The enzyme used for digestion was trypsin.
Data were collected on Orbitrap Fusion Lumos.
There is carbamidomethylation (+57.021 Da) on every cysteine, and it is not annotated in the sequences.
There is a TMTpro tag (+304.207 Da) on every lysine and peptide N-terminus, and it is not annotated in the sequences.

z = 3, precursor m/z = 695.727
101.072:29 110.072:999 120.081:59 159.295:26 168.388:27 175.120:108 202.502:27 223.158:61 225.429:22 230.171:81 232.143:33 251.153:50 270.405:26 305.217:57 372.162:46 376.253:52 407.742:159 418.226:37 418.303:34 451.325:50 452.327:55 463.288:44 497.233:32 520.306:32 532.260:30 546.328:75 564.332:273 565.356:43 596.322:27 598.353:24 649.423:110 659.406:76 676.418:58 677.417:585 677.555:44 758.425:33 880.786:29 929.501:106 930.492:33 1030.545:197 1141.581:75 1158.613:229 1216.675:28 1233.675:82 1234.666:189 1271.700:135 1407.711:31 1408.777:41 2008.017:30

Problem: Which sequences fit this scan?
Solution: ASTLHLQTGNLLNWGR
Posterior probability: 0.99
Runners-up: none

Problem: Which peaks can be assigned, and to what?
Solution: imm. H 110.072 | b_4 677.417 | b_3 564.332 | y_10 1158.613 | y_9 1030.545 | b_5^2 407.742 | y_11 1271.700 | a_4 649.423 | y_1 175.120 | y_8 929.501 | b_4-H2O 659.406 | b_3-H2O 546.328 | y_10-NH3 1141.581 | internal-LH-CO 223.158 | whole tag 305.217 | b_1 376.253 | internal-LH 251.153 | b_2 463.288 | y_12 1408.777 | y_3 418.226 | y_6 758.425 | y_2 232.143 | y_4 532.260 | imm. Q 101.072 | b_9-H2O^2 598.353

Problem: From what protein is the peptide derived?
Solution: Glutamate--cysteine ligase regulatory subunit (Gclm, O09172), residues 15 to 30.

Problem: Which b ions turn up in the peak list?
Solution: b1, b2, b3, b4 and b5.

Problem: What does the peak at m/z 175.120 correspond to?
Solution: mz=175.120; ion=y_1; description=the last residue (R), charge 1+

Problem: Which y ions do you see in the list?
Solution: y1, y2, y3, y4, y6, y8, y9, y10, y11 and y12.